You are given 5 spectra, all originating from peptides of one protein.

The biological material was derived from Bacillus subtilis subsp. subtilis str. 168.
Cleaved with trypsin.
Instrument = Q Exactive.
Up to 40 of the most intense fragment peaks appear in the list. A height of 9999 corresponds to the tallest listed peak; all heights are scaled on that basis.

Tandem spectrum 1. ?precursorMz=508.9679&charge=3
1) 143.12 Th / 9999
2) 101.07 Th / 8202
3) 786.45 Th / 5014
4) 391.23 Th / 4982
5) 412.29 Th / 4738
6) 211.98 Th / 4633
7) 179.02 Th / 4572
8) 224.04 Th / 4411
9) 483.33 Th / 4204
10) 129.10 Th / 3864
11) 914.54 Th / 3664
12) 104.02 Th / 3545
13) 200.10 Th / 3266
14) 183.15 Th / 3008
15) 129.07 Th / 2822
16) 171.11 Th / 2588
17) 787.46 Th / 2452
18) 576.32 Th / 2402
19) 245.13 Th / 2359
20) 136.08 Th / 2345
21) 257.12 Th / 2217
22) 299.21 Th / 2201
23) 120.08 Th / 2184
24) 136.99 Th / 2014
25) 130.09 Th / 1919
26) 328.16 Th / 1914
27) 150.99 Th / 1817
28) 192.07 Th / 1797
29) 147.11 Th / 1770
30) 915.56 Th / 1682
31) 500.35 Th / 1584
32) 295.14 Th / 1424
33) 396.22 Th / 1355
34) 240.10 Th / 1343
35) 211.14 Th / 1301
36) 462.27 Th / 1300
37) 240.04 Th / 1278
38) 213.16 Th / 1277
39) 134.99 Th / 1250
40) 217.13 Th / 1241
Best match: KAVIAQQPINAPFK
Reliability: 0.99
Fragment annotation:
  147.11 y1
  391.23 y3
  462.27 y4
  576.32 y5
  786.45 y7
  299.21 b3
  412.29 b4
  483.33 b5
  129.10 y1-H2O
  130.09 y1-NH3
  328.16 internal AQQ
  396.22 internal PINA
  101.07 Imm-Q
  120.08 Imm-F

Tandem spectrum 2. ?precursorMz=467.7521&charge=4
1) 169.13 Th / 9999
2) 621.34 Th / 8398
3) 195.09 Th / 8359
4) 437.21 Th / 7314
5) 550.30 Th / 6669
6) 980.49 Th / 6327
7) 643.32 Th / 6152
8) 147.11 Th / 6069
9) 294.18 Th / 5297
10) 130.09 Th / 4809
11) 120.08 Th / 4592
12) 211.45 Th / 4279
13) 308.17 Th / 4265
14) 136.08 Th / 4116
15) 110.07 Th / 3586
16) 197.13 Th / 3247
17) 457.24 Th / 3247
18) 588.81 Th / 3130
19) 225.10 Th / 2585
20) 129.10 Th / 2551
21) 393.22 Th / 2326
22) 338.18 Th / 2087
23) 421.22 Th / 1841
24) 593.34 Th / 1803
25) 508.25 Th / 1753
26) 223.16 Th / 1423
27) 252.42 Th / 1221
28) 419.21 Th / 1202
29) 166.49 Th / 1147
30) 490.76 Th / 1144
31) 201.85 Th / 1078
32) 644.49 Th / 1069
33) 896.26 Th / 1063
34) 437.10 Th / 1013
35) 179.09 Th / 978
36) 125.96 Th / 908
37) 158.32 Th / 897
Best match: GHIELAAPVSHIWYFK
Reliability: 0.99
Fragment annotation:
  147.11 y1
  294.18 y2
  457.24 y3
  643.32 y4
  980.49 y7
  490.76 y7^2
  588.81 y9^2
  195.09 b2
  308.17 b3
  437.21 b4
  550.30 b5
  621.34 b6
  129.10 y1-H2O
  130.09 y1-NH3
  419.21 b4-H2O
  593.34 a6
  169.13 internal PV-CO
  197.13 internal PV
  225.10 internal SH
  338.18 internal SHI
  421.22 internal PVSH
  110.07 Imm-H
  120.08 Imm-F
  136.08 Imm-Y

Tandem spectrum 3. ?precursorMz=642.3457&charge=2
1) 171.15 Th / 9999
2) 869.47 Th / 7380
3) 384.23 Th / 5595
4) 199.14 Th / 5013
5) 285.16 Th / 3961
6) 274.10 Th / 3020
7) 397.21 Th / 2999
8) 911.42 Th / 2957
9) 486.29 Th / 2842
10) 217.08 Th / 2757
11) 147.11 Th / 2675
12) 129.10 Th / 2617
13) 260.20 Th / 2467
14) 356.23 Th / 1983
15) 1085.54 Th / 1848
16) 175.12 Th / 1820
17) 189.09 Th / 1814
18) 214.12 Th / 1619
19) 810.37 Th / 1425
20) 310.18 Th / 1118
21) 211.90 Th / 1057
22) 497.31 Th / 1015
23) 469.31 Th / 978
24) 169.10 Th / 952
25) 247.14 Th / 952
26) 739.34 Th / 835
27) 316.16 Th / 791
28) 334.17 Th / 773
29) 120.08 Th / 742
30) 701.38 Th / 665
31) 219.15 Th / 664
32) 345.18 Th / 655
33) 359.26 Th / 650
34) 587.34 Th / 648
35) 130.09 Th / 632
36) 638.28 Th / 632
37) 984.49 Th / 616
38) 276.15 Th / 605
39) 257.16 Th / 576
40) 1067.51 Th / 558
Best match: VVTDPANTPLEK
Reliability: 0.99
Fragment annotation:
  147.11 y1
  276.15 y2
  486.29 y4
  587.34 y5
  701.38 y6
  869.47 y8
  984.49 y9
  1085.54 y10
  199.14 b2
  129.10 y1-H2O
  130.09 y1-NH3
  397.21 b4-H2O
  171.15 a2
  169.10 internal PA
  189.09 internal TD-CO
  217.08 internal TD

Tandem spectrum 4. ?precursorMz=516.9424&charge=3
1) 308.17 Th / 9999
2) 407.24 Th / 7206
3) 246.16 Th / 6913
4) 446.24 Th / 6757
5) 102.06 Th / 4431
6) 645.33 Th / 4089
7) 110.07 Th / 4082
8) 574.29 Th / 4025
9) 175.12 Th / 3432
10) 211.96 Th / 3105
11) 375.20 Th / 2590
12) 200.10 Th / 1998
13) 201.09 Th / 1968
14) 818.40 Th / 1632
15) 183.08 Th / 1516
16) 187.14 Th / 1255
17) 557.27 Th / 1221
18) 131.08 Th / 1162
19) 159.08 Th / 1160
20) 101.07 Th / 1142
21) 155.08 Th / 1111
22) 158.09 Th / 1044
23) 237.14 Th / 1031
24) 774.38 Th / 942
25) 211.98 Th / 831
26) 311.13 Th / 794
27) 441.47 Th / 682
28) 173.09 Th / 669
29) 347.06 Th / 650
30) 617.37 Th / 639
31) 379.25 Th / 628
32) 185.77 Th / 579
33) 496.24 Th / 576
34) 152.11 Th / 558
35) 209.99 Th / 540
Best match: AVHVPLSAEAQAEAR
Reliability: 0.99
Fragment annotation:
  175.12 y1
  246.16 y2
  375.20 y3
  446.24 y4
  574.29 y5
  645.33 y6
  774.38 y7
  308.17 b3
  407.24 b4
  617.37 b6
  158.09 y1-NH3
  557.27 y5-NH3
  379.25 a4
  131.08 internal SA-CO
  159.08 internal SA
  173.09 internal AE-CO
  183.08 internal AE-H2O
  200.10 internal AQ
  201.09 internal AE
  237.14 internal VH
  101.07 Imm-Q
  102.06 Imm-E
  110.07 Imm-H

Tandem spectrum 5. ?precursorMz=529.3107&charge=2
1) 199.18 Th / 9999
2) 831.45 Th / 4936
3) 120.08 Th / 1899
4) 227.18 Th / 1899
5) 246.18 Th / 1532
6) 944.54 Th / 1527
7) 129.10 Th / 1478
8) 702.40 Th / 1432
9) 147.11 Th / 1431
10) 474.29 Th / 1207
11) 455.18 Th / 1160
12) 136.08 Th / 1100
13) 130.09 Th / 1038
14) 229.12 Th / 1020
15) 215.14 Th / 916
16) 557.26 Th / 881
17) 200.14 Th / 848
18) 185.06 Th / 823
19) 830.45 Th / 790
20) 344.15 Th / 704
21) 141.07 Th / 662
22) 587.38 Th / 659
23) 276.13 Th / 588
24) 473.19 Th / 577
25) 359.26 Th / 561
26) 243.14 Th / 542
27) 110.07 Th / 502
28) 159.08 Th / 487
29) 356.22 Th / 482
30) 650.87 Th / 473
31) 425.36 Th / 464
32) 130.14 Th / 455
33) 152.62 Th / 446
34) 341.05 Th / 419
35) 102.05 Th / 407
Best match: LLQ[Deamidated]DIDLVK
Reliability: 0.99
Fragment annotation:
  147.11 y1
  246.18 y2
  359.26 y3
  474.29 y4
  587.38 y5
  702.40 y6
  831.45 y7
  944.54 y8
  227.18 b2
  356.22 b3
  129.10 y1-H2O
  130.09 y1-NH3
  199.18 a2
  229.12 internal DI
  243.14 internal LQ[Deamidated]
  344.15 internal DID
  473.19 internal Q[Deamidated]DID

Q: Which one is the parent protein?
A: DNA-directed RNA polymerase subunit beta' (rpoC, P37871).

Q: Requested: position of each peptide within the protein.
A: GHIELAAPVSHIWYFK (93-108), VVTDPANTPLEK (135-146), LLQDIDLVK (178-186), AVHVPLSAEAQAEAR (456-470), KAVIAQQPINAPFK (603-616).

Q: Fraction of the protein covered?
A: Of 1199 residues, they cover 66 (6%).